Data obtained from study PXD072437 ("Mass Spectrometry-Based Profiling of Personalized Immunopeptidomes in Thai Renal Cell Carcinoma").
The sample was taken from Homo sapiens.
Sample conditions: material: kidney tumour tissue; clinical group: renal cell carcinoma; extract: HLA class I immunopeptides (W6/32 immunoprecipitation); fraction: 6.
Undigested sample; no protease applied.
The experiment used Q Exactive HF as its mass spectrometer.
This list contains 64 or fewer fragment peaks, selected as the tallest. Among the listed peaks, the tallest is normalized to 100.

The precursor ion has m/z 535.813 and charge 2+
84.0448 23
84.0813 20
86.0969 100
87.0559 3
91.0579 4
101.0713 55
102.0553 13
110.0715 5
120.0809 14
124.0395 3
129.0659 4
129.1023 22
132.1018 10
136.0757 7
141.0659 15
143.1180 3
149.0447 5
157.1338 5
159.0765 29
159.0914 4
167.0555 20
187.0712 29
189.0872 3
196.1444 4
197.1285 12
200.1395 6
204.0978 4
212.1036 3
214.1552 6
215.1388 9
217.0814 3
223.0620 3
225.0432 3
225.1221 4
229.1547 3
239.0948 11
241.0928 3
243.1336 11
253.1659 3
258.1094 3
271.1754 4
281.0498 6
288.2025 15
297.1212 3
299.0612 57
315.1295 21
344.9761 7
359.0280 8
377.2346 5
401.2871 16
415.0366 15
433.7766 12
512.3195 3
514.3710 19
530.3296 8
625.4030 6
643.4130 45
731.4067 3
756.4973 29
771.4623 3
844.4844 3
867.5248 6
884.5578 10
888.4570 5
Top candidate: GEQIEIIRI
Est. probability: 0.99
PTMs: none | Chemical formula: C47H83N13O15 | Calculated mass: 1069.6132 Da | Share of listed intensity explained: 60% | Cleavages seen: 7 of 8 | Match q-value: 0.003 | Source protein: FYN-binding protein 1 (FYB1, O15117) | Position in protein: 534-542 | Taxon: Homo sapiens | Precursor neutral mass: 1069.611 Da | Order not fixed by the main ion series: G1-E2
Interpreted peaks:
- 86.0969: immonium L/I
- 101.0713: immonium Q
- 643.4130: y5
- 159.0765: a2
- 187.0712: b2
- 756.4973: y6
- 84.0448: immonium E-H2O
- 315.1295: b3
- 514.3710: y4
- 401.2871: y3
- 288.2025: y2
- 102.0553: immonium E
- 433.7766: y7-H2O^2
- 243.1336: internal IE
- 884.5578: y7
- 132.1018: y1
- 215.1388: internal IE-CO
- 867.5248: y7-NH3
- 625.4030: y5-H2O
- 271.1754: y2-NH3
- 225.1221: internal IE-H2O
- 297.1212: b3-H2O
- 512.3195: internal EIIR
- 258.1094: internal EQ